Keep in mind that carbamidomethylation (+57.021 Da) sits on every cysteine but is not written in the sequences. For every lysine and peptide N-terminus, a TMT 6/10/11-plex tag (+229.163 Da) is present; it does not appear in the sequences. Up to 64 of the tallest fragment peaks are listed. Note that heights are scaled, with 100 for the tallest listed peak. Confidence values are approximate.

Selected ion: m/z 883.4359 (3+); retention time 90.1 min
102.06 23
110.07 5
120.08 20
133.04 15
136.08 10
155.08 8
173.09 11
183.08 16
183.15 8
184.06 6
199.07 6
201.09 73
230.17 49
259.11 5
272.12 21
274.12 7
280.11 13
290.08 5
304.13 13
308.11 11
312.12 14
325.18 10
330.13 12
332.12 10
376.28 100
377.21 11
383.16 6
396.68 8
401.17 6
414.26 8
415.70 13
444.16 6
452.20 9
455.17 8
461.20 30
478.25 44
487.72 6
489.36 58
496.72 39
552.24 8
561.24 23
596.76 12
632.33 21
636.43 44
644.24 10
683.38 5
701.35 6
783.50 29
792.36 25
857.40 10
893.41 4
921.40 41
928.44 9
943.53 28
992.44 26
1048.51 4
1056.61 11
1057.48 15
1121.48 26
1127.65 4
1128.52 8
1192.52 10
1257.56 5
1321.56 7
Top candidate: M(ox)TPGCEAEAEAEALCFFIK, probability 0.99
Mods: oxidation on M1
Elemental formula: C110[13C]8H184N24[15N]2O36S3
Error: +4.6 ppm
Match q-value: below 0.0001
Source protein: Fatty acid synthase (Fasn, P19096)
Residues: 2348-2366
Species: Mus musculus
Peak assignments: 102.06 -> imm(E), 120.08 -> imm(F), 133.04 -> imm(C(cam)), 155.08 -> int. PG, 173.09 -> int. EA-CO, 183.08 -> int. EA-H2O, 201.09 -> int. EA, 230.17 -> tag ion, 272.12 -> int. AEA, 274.12 -> int. LC, 280.11 -> int. CF-CO, 290.08 -> int. CE, 308.11 -> int. CF, 312.12 -> int. EAE-H2O, 330.13 -> int. EAE, 376.28 -> y1, 377.21 -> b1, 401.17 -> int. EAEA, 414.26 -> b2-CH4SO, 444.16 -> int. PGCE, 455.17 -> int. CFF, 478.25 -> b2, 489.36 -> y2, 632.33 -> b4, 636.43 -> y3, 644.24 -> int. PGCEAE, 783.50 -> y4, 792.36 -> b5, 857.40 -> b6-CH4SO, 893.41 -> a6, 921.40 -> b6, 928.44 -> b7-CH4SO, 943.53 -> y5, 992.44 -> b7, 1056.61 -> y6, 1057.48 -> b8-CH4SO, 1121.48 -> b8, 1127.65 -> y7, 1128.52 -> b9-CH4SO, 1192.52 -> b9, 1257.56 -> b10-CH4SO, 1321.56 -> b10

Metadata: Species of origin: Mus musculus. Experimental condition: material: skeletal muscle. enzyme=trypsin. Analysis was carried out on Q Exactive HF.